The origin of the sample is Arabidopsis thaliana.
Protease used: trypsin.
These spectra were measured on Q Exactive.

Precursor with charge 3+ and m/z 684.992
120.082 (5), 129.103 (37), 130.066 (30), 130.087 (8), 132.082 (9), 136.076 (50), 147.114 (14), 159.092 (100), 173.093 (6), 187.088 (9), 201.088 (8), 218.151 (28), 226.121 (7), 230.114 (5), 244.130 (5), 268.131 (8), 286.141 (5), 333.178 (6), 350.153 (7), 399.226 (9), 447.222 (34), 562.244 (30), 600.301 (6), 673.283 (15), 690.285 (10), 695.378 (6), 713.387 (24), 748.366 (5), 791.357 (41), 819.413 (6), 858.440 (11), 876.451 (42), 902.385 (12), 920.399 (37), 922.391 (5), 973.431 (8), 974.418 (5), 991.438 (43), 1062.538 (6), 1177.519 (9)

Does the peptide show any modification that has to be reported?
No, none.

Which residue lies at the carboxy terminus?
That is lysine (K).

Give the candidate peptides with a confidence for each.
ADKPSTLYWAETQDGGDAK
Probability correct: 0.99
Alternative assignments: nothing close

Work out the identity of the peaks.
129.103 y(1)-H2O+, 130.087 y(1)-NH3+, 136.076 imm. Y, 147.114 y(1)+, 159.092 imm. W, 173.093 int(AE-CO), 187.088 y(4)-NH3++, 201.088 int(AE), 218.151 y(2)+, 230.114 int(TQ), 244.130 int(DK), 268.131 int(PST-H2O), 286.141 int(PST), 333.178 y(3)+, 350.153 int(YW), 399.226 int(PSTL), 447.222 y(5)+, 562.244 y(6)+, 600.301 b(6)+, 673.283 y(7)-NH3+, 695.378 b(7)-H2O+, 713.387 b(7)+, 748.366 int(PSTLYW), 791.357 y(8)+, 858.440 b(8)-H2O+, 876.451 b(8)+, 902.385 y(9)-H2O+, 920.399 y(9)+, 973.431 y(10)-H2O+, 974.418 y(10)-NH3+, 991.438 y(10)+, 1062.538 b(9)+, 1177.519 y(11)+